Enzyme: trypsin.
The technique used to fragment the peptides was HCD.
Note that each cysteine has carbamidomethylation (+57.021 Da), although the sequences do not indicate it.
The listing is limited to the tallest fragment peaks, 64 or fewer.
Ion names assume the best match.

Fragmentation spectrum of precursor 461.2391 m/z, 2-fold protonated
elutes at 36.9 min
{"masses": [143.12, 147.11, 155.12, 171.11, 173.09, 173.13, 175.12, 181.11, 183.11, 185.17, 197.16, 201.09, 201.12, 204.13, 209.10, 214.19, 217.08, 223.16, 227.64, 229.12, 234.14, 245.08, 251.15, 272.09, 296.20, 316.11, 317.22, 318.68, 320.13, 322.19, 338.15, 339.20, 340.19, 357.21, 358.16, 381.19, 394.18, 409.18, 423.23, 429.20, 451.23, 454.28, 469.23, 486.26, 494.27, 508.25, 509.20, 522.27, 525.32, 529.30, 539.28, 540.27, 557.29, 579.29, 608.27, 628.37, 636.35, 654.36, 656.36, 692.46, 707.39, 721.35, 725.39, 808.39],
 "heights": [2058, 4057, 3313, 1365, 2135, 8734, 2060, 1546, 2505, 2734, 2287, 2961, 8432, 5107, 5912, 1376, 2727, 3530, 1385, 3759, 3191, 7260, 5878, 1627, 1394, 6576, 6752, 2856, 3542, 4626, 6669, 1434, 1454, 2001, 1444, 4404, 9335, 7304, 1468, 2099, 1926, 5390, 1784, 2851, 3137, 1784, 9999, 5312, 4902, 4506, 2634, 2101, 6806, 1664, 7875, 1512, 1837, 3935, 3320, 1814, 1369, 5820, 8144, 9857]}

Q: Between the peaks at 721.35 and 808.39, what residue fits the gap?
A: Subtraction gives 87.04, which matches the residue mass of serine (S) (87.03).

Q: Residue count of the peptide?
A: It contains 8 residues.

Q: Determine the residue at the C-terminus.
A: Residue: lysine (K).

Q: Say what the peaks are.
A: 147.11 y1 +K, 234.14 y2 +S, 394.18 y3 +C, 509.20 y4 +D, 608.27 y5 +V, 721.35 y6 +L, 808.39 y7 +S, 201.12 b2 +IS, 183.11 b2-H2O, 296.20 b3-H2O, 173.13 a2

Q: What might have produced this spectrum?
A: ISLVDCSK
Reliability: 99%
Probable co-eluting peptide: KLDEAVAEAHLGK (3+), giving 204.13 y2, 317.22 y3, 357.21 b3, 454.28 y4, 486.26 b4, 525.32 y5, 557.29 b5, 654.36 y6, 656.36 b6, 725.39 y7